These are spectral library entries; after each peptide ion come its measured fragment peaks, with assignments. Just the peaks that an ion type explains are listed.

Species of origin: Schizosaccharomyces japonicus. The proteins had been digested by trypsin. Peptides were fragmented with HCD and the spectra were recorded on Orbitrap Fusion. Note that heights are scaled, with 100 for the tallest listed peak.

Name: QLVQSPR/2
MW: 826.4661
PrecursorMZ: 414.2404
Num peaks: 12
175.12 9 y1
214.15 11 a2
224.14 13 b2-H2O
242.15 6 b2
255.14 5 y2-NH3
272.17 9 y2
359.20 28 y3
405.24 61 p-H2O²⁺
470.24 13 y4-NH3
487.26 60 y4
586.33 100 y5
699.42 12 y6
Confidence: very high

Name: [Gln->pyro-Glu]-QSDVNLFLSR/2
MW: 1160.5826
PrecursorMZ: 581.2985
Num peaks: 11
262.15 20 y2
314.10 8 b3
375.24 37 y3
385.17 44 a4
413.17 23 b4
522.30 86 y4
527.21 15 b5
635.39 47 y5
640.29 48 b6
732.40 18 y6-NH3
749.43 100 y6
Confidence: very high

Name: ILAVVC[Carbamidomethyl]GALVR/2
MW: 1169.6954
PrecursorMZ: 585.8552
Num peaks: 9
199.18 12 a2
227.18 28 b2
298.21 18 b3
515.33 16 y5
675.36 48 y6
774.43 76 y7
873.50 43 y8
944.54 100 y9
1057.61 16 y10
Confidence: very high